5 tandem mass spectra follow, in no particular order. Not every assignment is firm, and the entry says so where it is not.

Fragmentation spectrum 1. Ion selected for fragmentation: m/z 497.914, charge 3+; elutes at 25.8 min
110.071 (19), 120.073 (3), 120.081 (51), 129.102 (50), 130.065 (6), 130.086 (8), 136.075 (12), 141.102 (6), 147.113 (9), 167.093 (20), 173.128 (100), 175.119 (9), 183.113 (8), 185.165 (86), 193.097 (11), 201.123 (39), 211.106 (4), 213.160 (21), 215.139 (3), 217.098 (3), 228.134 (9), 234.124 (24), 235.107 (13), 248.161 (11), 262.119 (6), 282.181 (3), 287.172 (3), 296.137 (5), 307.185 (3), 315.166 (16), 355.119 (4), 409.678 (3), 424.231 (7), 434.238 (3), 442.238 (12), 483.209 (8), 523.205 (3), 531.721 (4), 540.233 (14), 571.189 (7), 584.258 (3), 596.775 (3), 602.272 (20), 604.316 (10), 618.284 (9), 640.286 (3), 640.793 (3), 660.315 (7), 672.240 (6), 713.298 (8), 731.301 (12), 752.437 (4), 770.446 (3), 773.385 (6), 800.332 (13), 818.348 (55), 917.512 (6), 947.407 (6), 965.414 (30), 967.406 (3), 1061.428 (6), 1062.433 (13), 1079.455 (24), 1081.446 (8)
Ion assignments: [(110.071, "imm H"), (120.081, "imm F"), (129.102, "y1-H2O"), (130.086, "y1-NH3"), (147.113, "y1"), (173.128, "internal-LS-CO"), (183.113, "internal-LS-H2O"), (185.165, "a2"), (201.123, "internal-LS"), (213.160, "b2"), (217.098, "internal-FS-H2O"), (228.134, "internal-LN"), (234.124, "internal-NF-CO"), (235.107, "internal-FS"), (248.161, "y2"), (262.119, "internal-NF"), (282.181, "b3-H2O"), (296.137, "internal-H[+57.0215]T"), (315.166, "internal-SLN"), (355.119, "internal-C[+57.0215]H[+57.0215]"), (409.678, "y6^2+"), (424.231, "y3-H2O"), (442.238, "y3"), (483.209, "y7^2+"), (531.721, "y8-NH3^2+"), (540.233, "y8^2+"), (571.189, "internal-SEC[+57.0215]H[+57.0215]"), (584.258, "y4-H2O"), (596.775, "y9^2+"), (602.272, "y4"), (640.286, "y10^2+"), (640.793, "y10^2+ iso1"), (713.298, "y5-H2O"), (800.332, "y6-H2O"), (818.348, "y6"), (947.407, "y7-H2O"), (965.414, "y7"), (1062.433, "y8-NH3"), (1079.455, "y8")]
Top candidate: VLSLNFSEC[+57.0215]H[+57.0215]TK (high)
Share of listed intensity explained: 81% | Taxon: Homo sapiens | Precursor neutral mass: 1490.720 Da

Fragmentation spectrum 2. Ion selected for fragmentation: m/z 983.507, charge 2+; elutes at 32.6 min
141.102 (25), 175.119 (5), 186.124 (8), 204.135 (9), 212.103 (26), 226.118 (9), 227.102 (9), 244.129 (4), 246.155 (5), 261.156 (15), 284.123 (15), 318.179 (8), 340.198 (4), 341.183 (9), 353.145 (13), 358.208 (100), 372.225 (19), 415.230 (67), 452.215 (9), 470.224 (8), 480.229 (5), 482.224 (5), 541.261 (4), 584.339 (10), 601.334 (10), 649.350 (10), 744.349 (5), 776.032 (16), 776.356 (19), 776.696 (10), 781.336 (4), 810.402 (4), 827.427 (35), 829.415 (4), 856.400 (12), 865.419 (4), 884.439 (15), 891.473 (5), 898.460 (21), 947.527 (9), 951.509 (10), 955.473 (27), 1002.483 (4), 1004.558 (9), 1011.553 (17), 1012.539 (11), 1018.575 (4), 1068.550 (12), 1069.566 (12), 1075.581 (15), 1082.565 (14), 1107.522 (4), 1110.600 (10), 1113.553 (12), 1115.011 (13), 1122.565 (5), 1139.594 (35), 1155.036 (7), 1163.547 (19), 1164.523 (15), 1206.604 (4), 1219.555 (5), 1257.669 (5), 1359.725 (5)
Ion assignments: [(244.129, "y2-NH3"), (261.156, "y2"), (284.123, "internal-PEG"), (340.198, "y3-H2O"), (341.183, "y3-NH3"), (358.208, "y3"), (470.224, "internal-PEGSV"), (480.229, "b3"), (601.334, "y6"), (810.402, "y8-NH3"), (827.427, "y8"), (856.400, "b6"), (891.473, "b7-CH4SO"), (898.460, "y9"), (951.509, "p-CH4SO^2+"), (955.473, "b7"), (1004.558, "b8-CH4SO"), (1011.553, "y10"), (1068.550, "b8"), (1110.600, "y11"), (1122.565, "b9-NH3"), (1139.594, "b9"), (1257.669, "y12")]
Top candidate: K[+57.0215]FM[+15.9949]QTFVLAPEGSVPNK (low) / [+57.0215]-KFM[+15.9949]QTFVLAPEGSVPNK (low)
Taxon: Homo sapiens | Precursor neutral mass: 1964.999 Da

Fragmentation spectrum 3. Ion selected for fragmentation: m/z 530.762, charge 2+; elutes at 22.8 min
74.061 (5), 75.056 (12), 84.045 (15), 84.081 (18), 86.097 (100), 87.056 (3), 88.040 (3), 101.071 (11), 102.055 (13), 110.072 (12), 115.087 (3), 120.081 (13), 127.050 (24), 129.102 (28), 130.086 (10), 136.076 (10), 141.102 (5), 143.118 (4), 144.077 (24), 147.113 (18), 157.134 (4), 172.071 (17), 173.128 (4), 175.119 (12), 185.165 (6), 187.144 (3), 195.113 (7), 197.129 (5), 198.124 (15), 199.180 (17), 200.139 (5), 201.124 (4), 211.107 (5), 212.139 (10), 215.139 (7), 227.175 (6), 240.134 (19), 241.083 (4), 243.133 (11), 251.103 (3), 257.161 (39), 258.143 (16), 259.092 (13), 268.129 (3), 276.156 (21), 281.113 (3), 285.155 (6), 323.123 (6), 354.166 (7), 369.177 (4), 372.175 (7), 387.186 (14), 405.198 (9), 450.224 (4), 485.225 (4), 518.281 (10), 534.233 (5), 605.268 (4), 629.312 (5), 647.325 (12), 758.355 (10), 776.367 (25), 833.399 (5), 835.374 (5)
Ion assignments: [(84.045, "imm E-H2O"), (84.081, "imm K-NH3"), (86.097, "imm L/I"), (87.056, "imm N"), (102.055, "imm E"), (129.102, "y1-H2O"), (130.086, "y1-NH3"), (144.077, "a1"), (147.113, "y1"), (172.071, "b1"), (215.139, "internal-LE-CO"), (241.083, "internal-EE-H2O"), (243.133, "internal-LE"), (257.161, "a2"), (258.143, "y2-H2O"), (259.092, "internal-EE"), (268.129, "b2-NH3"), (276.156, "y2"), (285.155, "b2"), (354.166, "internal-LEE-H2O"), (372.175, "internal-LEE"), (387.186, "y3-H2O"), (405.198, "y3"), (518.281, "y4"), (629.312, "y5-H2O"), (647.325, "y5"), (758.355, "y6-H2O"), (776.367, "y6")]
Top candidate: [+57.0215]-NLEELEEK (high)
Share of listed intensity explained: 63% | Taxon: Homo sapiens | Precursor neutral mass: 1059.509 Da

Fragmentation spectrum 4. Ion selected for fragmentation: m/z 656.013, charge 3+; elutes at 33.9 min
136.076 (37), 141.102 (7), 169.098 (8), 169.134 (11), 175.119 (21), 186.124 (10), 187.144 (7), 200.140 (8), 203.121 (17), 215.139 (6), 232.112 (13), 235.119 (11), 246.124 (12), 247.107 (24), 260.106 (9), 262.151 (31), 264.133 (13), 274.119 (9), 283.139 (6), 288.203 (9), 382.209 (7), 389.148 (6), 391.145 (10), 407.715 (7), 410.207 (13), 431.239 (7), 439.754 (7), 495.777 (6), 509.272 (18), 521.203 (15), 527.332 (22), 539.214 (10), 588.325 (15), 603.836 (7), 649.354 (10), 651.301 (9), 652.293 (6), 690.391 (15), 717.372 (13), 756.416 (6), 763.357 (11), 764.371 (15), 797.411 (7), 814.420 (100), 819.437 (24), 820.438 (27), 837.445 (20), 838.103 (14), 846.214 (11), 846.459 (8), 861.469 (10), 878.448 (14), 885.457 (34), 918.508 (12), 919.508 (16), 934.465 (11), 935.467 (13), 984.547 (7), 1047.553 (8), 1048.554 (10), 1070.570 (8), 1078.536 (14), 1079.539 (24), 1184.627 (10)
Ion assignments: [(136.076, "imm Y"), (175.119, "y1"), (264.133, "a2"), (274.119, "b2-H2O"), (407.715, "y6^2+"), (539.214, "b4-NH3"), (588.325, "y4"), (649.354, "y10^2+"), (652.293, "b5-NH3"), (717.372, "y5"), (756.416, "y12^2+"), (814.420, "y6"), (878.448, "b7-H2O"), (885.457, "y7"), (1070.570, "y8"), (1184.627, "y9")]
Top candidate: QYYTLLNK[+57.0215]APEYLHR (high)
Share of listed intensity explained: 34% | Taxon: Homo sapiens | Precursor neutral mass: 1965.017 Da

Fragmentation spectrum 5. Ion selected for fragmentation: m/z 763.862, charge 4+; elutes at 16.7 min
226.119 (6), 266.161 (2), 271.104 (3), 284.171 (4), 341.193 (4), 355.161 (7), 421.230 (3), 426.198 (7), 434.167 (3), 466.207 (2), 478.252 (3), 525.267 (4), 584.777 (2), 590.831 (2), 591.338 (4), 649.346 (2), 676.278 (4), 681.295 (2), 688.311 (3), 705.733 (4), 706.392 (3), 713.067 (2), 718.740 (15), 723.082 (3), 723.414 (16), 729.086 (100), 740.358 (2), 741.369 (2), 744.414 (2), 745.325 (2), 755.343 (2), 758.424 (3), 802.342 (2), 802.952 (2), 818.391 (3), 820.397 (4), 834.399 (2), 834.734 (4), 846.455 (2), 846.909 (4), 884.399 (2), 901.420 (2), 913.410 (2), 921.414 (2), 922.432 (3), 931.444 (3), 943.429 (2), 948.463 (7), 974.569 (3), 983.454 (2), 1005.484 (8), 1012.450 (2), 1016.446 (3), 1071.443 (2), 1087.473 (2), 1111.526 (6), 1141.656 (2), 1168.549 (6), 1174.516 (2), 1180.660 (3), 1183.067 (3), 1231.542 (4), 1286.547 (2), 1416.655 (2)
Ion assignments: [(266.161, "y2-H2O"), (271.104, "b3-H2O"), (284.171, "y2"), (355.161, "internal-PQE"), (421.230, "y3"), (426.198, "internal-PQEA"), (434.167, "b4-H2O"), (525.267, "internal-PQEAV"), (649.346, "y5"), (688.311, "b6"), (745.325, "b7"), (802.342, "b8"), (818.391, "y14^2+"), (834.734, "y23^3+"), (884.399, "b9-NH3"), (901.420, "b9"), (913.410, "b18-NH3^2+"), (931.444, "y8-NH3"), (948.463, "y8"), (1016.446, "b10"), (1087.473, "b11"), (1111.526, "y9"), (1174.516, "b12"), (1183.067, "y22^2+"), (1231.542, "b13")]
Top candidate: NSSYVHGGVDASGK[+58.0055]PQEAVYGQNDIHHK (moderate)
Precursor neutral mass: 3051.419 Da

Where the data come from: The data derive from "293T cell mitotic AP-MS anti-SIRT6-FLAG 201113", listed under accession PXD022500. Organism of origin: Homo sapiens. Recorded for this sample: strain: HEK293T; material: cells; treatment: paclitaxel (mitotic arrest); time: mitosis; medium: DMEM with 10% fetal bovine serum; extract: anti-FLAG immunoprecipitation, in-gel digest. Proteins were digested with trypsin. Spectra were recorded on Q Exactive HF using HCD fragmentation.